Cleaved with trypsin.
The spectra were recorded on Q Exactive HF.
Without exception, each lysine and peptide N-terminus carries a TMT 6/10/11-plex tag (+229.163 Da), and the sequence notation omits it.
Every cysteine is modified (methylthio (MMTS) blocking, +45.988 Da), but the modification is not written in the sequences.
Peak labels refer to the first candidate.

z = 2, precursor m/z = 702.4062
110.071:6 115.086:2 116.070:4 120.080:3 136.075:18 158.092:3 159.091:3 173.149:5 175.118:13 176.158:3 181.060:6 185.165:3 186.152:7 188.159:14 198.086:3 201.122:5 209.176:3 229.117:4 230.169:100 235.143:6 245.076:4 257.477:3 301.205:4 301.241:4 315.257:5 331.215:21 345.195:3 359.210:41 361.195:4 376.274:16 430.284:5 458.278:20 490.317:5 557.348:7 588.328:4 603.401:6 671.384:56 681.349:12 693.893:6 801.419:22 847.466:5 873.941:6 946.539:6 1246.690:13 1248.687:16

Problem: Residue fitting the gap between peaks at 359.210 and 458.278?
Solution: The step is 99.068; valine (V) has residue mass 99.068 and matches it.

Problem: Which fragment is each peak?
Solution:
- y1 +K, 376.274
- y2 +N, 490.317
- y3 +I, 603.401
- y5 +ED, 847.466
- y6 +V, 946.539
- b1 +E, 359.210
- b2 +V, 458.278
- b3 +V, 557.348
- b5 +ED, 801.419
- a1, 331.215
- a2, 430.284
- precursor-NH3^2, 693.893
- tag ion, 230.169

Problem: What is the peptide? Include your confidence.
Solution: EVVEDINK
Conf.: 99%

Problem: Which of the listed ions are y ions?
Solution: y1, y2, y3, y5 and y6.

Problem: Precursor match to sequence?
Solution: theoretical_mz=702.4109; error=-6.8 ppm.